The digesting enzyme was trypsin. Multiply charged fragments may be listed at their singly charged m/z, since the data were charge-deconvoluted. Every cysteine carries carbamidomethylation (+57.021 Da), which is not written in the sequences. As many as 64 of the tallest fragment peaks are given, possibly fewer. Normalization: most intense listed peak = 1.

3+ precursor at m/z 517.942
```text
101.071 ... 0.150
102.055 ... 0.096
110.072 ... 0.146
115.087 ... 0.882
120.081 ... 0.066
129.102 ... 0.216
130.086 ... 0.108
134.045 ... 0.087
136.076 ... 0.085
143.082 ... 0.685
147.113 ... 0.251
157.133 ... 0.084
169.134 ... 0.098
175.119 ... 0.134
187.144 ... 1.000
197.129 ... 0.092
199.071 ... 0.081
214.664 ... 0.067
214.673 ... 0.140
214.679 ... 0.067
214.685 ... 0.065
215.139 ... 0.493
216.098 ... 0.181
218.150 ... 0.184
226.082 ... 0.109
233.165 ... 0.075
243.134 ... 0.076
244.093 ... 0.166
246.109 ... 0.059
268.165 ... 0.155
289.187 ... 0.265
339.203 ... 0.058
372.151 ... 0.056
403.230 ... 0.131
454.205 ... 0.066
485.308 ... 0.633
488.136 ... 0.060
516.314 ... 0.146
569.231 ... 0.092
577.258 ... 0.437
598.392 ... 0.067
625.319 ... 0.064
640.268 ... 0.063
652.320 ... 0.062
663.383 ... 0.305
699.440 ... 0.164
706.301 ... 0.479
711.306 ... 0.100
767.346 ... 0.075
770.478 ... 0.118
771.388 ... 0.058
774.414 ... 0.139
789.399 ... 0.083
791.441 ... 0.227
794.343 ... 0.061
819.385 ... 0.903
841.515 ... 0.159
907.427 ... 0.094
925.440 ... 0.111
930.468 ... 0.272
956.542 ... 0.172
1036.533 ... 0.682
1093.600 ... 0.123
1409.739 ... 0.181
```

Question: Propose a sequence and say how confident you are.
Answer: AASSAAHDAATLPVAAK
Match confidence: 0.99
Close rivals: none close

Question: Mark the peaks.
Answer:
y1	147.113
y2	218.150
y3	289.187
y5	485.308
y6	598.392
y7	699.440
y8	770.478
y9	841.515
y10	956.542
y11	1093.600
y15	1409.739
b2	143.082
b8	711.306
y1-H2O	129.102
y1-NH3	130.086
a2	115.087
internal ASS	246.109
internal PVA	268.165
internal PVAA	339.203
Imm-H	110.072

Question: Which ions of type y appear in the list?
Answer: y1, y2, y3, y5, y6, y7, y8, y9, y10, y11 and y15.